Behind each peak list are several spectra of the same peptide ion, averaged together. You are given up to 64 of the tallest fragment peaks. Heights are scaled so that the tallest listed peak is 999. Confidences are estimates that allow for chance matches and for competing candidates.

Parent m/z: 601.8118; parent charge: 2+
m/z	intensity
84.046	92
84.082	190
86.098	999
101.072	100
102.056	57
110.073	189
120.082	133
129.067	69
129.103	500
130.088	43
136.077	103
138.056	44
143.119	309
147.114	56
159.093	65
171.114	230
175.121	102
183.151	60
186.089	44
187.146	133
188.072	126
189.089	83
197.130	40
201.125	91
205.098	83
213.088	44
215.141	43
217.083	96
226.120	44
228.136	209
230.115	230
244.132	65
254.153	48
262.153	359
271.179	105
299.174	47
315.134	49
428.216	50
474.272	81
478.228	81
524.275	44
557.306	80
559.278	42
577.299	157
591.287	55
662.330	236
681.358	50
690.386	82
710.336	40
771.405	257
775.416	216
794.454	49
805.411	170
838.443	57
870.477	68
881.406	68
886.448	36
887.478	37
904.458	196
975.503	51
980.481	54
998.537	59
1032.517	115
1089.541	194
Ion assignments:
y1: 205.098
y4: 591.287
y5: 662.330
y6: 775.416
y7: 904.458
y8: 975.503
y9: 1032.517
y10: 1089.541
b2: 171.114
b3: 228.136
b4: 299.174
b5: 428.216
b10: 998.537
y7-H2O: 886.448
a2: 143.119
a4: 271.179
internal GA-CO: 101.072
internal GA: 129.067
internal GGA: 186.089
internal GGAE: 315.134
imm(E-H2O): 84.046
imm(L/I): 86.098
imm(E): 102.056
imm(W): 159.093
Best hit: LGGAEIARTEW [almost certain]
Modified residues: none
Theoretical neutral mass: 1201.6091 Da
Intensity explained: 46%
Bonds covered: 8 of 10
Residues whose order the peaks leave open: R8-E10

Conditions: Taxon: Escherichia coli. Frag. method: HCD.